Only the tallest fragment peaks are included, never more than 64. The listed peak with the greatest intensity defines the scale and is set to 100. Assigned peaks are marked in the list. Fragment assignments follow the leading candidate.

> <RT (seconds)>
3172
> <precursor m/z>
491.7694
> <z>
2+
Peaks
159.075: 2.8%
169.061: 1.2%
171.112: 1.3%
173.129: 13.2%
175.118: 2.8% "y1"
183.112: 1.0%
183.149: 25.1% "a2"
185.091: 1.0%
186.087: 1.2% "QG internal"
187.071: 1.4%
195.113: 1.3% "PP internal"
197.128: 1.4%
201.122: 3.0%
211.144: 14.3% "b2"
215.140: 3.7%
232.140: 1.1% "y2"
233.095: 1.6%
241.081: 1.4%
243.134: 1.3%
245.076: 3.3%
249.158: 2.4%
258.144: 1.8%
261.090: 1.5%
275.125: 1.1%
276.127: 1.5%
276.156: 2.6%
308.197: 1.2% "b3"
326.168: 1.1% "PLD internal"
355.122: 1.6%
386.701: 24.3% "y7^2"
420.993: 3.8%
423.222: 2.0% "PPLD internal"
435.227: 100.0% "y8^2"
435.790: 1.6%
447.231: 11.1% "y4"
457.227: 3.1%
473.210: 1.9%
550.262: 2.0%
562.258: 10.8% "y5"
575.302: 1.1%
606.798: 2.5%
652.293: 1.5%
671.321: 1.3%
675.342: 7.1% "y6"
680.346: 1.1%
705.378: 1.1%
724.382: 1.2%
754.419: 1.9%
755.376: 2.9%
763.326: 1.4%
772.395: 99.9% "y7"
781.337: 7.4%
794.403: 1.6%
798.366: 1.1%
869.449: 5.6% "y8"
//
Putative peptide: IPPLDSQGR [0.99]
Formula: C42H71N13O14; Monoisotopic mass: 981.5243 Da; Share of listed intensity explained: 78%; Bonds covered: 7 of 8; Source protein: Hydrogenase small subunit (mbhS1, O66894); Residues: 211-219; Species: Aquifex aeolicus; Precursor neutral mass: 981.524 Da; Order not shown by the fragments: S6-Q7

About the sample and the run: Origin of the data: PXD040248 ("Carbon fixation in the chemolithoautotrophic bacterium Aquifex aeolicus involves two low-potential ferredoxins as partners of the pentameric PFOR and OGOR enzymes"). Species: Aquifex aeolicus. Recorded for this sample: strain: VF5; material: cells; medium: SME mineral medium with thiosulfate under H2/CO2; time: late exponential phase; extract: total protein extract (5% SDS), S-Trap digestion. Protease used: trypsin. The peptide ions were fragmented by HCD; the mass spectrometer was Q Exactive.